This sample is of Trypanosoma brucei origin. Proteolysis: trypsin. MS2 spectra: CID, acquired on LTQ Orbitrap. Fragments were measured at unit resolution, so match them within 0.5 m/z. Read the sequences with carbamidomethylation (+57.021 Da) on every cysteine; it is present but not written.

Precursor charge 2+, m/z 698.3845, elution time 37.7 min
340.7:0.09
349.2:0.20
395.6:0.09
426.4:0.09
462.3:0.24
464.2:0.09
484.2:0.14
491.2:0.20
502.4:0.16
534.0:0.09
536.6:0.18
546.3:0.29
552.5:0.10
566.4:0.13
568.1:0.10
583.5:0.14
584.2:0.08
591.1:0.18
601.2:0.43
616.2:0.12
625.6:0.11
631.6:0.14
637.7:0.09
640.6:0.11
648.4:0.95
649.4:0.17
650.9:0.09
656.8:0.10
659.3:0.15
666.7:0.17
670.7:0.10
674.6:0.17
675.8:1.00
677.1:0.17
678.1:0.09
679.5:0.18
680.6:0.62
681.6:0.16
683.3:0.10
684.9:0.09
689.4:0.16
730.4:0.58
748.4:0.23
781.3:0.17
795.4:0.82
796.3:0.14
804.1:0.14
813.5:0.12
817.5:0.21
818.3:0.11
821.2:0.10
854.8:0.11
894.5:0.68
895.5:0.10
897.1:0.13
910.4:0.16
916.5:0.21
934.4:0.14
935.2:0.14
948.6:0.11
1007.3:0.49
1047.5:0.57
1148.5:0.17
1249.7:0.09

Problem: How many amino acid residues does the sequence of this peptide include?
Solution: It has 13 residues.

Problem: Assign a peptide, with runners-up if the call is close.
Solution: TGMVLVFGEITTK (very high, 99%)

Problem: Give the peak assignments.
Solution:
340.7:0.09 unknown
349.2:0.20 y3
395.6:0.09 unknown
426.4:0.09 unknown
462.3:0.24 y4
464.2:0.09 unknown
484.2:0.14 b5-H2O
491.2:0.20 unknown
502.4:0.16 b5
534.0:0.09 unknown
536.6:0.18 unknown
546.3:0.29 unknown
552.5:0.10 unknown
566.4:0.13 unknown
568.1:0.10 unknown
583.5:0.14 unknown
584.2:0.08 unknown
591.1:0.18 y5
601.2:0.43 b6
616.2:0.12 unknown
625.6:0.11 unknown
631.6:0.14 unknown
637.7:0.09 unknown
640.6:0.11 unknown
648.4:0.95 y6
649.4:0.17 y6 isotope
650.9:0.09 unknown
656.8:0.10 unknown
659.3:0.15 unknown
666.7:0.17 unknown
670.7:0.10 unknown
674.6:0.17 unknown
675.8:1.00 unknown
677.1:0.17 unknown
678.1:0.09 unknown
679.5:0.18 unknown
680.6:0.62 unknown
681.6:0.16 unknown
683.3:0.10 unknown
684.9:0.09 unknown
689.4:0.16 parent-H2O^2
730.4:0.58 b7-H2O
748.4:0.23 b7
781.3:0.17 unknown
795.4:0.82 y7
796.3:0.14 y7 isotope
804.1:0.14 unknown
813.5:0.12 unknown
817.5:0.21 unknown
818.3:0.11 unknown
821.2:0.10 unknown
854.8:0.11 unknown
894.5:0.68 y8
895.5:0.10 y8 isotope
897.1:0.13 unknown
910.4:0.16 unknown
916.5:0.21 b9-H2O
934.4:0.14 b9
935.2:0.14 unknown
948.6:0.11 unknown
1007.3:0.49 y9
1047.5:0.57 b10
1148.5:0.17 b11
1249.7:0.09 b12

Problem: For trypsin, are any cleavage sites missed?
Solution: There are none.